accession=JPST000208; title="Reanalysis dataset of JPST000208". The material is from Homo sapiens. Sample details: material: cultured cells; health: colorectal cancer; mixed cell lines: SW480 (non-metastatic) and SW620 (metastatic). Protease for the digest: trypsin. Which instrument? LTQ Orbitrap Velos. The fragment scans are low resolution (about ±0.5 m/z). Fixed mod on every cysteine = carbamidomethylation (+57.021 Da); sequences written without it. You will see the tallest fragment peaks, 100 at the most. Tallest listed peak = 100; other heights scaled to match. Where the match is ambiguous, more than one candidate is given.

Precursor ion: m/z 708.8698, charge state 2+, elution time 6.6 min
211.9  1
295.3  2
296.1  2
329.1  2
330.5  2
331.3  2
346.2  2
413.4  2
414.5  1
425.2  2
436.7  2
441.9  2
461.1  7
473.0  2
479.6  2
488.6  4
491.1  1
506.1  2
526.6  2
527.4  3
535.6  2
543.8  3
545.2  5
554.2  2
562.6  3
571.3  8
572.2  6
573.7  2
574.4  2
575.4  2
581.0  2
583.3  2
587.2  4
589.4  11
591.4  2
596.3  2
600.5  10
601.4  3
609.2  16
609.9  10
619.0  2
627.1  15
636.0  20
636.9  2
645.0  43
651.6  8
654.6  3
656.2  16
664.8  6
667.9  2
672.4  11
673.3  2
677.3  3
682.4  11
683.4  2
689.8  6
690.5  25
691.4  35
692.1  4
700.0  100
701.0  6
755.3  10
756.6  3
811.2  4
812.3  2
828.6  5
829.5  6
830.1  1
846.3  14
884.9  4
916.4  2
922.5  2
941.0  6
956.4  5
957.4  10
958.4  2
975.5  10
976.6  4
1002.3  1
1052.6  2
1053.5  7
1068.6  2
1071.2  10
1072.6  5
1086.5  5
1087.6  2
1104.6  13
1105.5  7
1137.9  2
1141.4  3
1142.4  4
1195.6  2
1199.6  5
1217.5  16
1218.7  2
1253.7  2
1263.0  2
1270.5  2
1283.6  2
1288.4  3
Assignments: 461.1 = y4+; 589.4 = y5+; 846.3 = y7+; 975.5 = y8+; 1104.6 = y9+; 1217.5 = y10+; 609.2 = y10++; 571.3 = b5+; 956.4 = b8+; 1141.4 = b10+; 1270.5 = b11+; 636.0 = b11++; 957.4 = y8-H2O+; 1086.5 = y9-H2O+; 1199.6 = y10-H2O+; 600.5 = y10-H2O++; 425.2 = b4-NH3+; 682.4 = b6-H2O+; 811.2 = b7-NH3+; 1052.6 = b9-H2O+; 1053.5 = b9-NH3+; 700.0 = prec-H2O++; 683.4 = b6-H2O+ isotope; 812.3 = b7-NH3+ isotope; 976.6 = y8+ isotope; 1087.6 = y9-H2O+ isotope; 1105.5 = y9+ isotope
Assignment: AQIEEEKKNAEK, probability 90%
Modified residues: none | Formula: C59H101N17O23 | Monoisotopic mass: 1415.7256 Da | Intensity explained: 46% | Backbone bonds with an ion: 8 of 11 | Observed mass: 1415.725 Da